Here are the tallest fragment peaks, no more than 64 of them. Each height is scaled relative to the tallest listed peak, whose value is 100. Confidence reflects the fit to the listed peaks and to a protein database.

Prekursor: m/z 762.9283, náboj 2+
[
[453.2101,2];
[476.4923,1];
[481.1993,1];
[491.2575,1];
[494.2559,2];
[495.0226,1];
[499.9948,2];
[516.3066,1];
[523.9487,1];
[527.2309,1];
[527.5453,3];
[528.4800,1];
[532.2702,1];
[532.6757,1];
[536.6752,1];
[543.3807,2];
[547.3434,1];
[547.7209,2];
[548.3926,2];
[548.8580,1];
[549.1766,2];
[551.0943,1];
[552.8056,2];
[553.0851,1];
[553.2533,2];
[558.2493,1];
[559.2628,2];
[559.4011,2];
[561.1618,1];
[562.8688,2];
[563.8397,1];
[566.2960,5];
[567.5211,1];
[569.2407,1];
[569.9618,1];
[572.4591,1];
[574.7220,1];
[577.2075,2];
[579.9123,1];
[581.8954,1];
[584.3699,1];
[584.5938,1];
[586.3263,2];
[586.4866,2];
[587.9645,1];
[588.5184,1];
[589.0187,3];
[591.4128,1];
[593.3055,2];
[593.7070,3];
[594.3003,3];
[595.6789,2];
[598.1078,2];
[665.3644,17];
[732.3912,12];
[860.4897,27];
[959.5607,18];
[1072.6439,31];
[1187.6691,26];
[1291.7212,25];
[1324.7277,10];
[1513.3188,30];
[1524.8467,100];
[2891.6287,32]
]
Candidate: SLHDLVKEQLQSK (99%)
Modifications: none | Monoisotopic mass: 1523.8308 Da | Mass error: +7.4 ppm | Matched intensity: 66% | Bond coverage: 7 of 12 | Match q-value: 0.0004 | Protein: Stage IV sporulation protein A (spoIVA, Q182W3) | Protein positions: 447-459
Matched peaks:
ion	m/z
b4	453.21
b5	566.30
y5-NH3	586.33
b6	665.36
y6	732.39
y7	860.49
y8	959.56
y9	1072.64
y10	1187.67
b11	1291.72
y11	1324.73
prec	1524.85

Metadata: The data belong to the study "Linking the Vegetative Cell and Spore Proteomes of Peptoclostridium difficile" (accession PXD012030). The sample originates from Clostridioides difficile 630. Conditions of this sample: strain: 630; method: 15N metabolic labelling; ZIC-HILIC fractionation; nanoLC FT-ICR MS/MS. Enzymatic digestion was performed using trypsin.